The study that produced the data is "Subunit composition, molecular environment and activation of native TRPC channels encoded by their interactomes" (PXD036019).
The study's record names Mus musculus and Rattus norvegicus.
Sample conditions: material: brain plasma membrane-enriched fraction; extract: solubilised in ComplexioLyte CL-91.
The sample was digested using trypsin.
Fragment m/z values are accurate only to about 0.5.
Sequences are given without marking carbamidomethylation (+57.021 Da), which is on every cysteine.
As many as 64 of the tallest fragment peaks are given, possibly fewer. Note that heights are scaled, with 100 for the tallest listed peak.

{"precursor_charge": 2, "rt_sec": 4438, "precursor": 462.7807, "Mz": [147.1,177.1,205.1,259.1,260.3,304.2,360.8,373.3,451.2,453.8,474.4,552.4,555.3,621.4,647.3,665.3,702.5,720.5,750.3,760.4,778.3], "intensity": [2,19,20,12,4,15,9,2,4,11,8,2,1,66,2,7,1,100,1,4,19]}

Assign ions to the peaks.
y1+ +K 147.1; y3+ +LI 373.3; y4+ +T 474.4; y5+ +F 621.4; y6+ +V 720.5; y6++ 360.8; b2+ +GF 205.1; b3+ +V 304.2; b4+ +F 451.2; b5+ +T 552.4; b6+ +L 665.3; b7+ +I 778.3; y6-H2O+ 702.5; b6-H2O+ 647.3; b7-H2O+ 760.4; a2+ 177.1; parent-H2O++ 453.8

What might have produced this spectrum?
#1 GFVFTLIK - very strong, 99%

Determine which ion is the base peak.
The peak at m/z 720.5 is the ion y6+, which here means the last 6 residues (VFTLIK), charge 1+.

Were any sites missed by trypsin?
None.

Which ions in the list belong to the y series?
y1, y3, y4, y5 and y6.